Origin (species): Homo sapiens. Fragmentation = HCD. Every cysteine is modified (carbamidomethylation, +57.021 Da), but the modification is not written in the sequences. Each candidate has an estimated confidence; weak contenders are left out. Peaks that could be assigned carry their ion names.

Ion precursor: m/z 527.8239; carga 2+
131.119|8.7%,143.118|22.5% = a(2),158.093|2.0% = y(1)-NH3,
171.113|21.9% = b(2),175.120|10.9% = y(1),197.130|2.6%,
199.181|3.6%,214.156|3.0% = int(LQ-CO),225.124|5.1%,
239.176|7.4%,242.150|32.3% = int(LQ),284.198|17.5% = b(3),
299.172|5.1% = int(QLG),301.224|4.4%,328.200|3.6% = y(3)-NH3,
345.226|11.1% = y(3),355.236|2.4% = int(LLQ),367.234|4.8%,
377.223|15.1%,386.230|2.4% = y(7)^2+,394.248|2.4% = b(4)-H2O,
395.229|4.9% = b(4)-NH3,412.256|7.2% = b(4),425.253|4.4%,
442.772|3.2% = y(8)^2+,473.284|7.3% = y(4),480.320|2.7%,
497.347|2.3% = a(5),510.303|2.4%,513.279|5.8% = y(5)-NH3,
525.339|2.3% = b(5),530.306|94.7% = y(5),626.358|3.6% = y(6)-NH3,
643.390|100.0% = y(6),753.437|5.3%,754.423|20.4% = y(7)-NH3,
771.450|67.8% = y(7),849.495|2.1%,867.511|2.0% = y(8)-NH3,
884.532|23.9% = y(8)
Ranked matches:
- GLLQLGQGLR (99%)
PTMs: none
Elemental formula: C46H83N15O13
Matched intensity: 88%
From protein: Angiopoietin-related protein 4 (ANGPTL4, Q9BY76)
Species: Homo sapiens
Observed mass: 1053.633 Da